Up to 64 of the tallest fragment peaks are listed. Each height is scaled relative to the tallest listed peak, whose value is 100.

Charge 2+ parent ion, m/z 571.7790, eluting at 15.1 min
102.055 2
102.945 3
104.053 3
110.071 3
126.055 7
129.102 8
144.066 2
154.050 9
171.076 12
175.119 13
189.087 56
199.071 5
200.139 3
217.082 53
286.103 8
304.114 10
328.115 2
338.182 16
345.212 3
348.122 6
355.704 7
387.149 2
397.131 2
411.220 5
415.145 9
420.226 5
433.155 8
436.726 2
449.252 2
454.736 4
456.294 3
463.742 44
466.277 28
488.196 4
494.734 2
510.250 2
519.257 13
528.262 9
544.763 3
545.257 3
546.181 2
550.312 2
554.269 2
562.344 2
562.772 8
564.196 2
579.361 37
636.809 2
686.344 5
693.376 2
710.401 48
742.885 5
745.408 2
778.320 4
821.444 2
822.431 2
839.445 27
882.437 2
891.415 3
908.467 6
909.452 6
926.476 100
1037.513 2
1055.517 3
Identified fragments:
175.119 → y1
338.182 → y2
466.277 → y3
579.361 → y4
710.401 → y5
355.704 → y5++
839.445 → y6
420.226 → y6++
926.476 → y7
463.742 → y7++
1055.517 → y8
528.262 → y8++
217.082 → b2
304.114 → b3
433.155 → b4
564.196 → b5
449.252 → y3-NH3
693.376 → y5-NH3
411.220 → y6-H2O++
908.467 → y7-H2O
909.452 → y7-NH3
454.736 → y7-H2O++
1037.513 → y8-H2O
519.257 → y8-H2O++
199.071 → b2-H2O
286.103 → b3-H2O
415.145 → b4-H2O
546.181 → b5-H2O
189.087 → a2
562.772 → prec-H2O++
348.122 → internal SEM
102.055 → imm E
104.053 → imm M
Peptide: SESEMLKYR
Certainty: 99%
Modified residues: none
Elemental formula: C48H79N13O17S
Calculated monoisotopic mass: 1141.5438 Da
Precursor error: -0.3 ppm
Cleavages seen: 8 of 8
Observed mass: 1141.543 Da
Residues whose order the peaks leave open: none

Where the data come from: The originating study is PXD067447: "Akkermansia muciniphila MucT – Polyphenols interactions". Taxon: Akkermansia muciniphila ATCC BAA-835. Sample conditions: strain: MucT (ATCC BAA-835); material: cells; medium: basal medium; treatment: vehicle control; time: 12 h. Digestion: trypsin. Fragmentation: HCD; instrument: Orbitrap Exploris 480.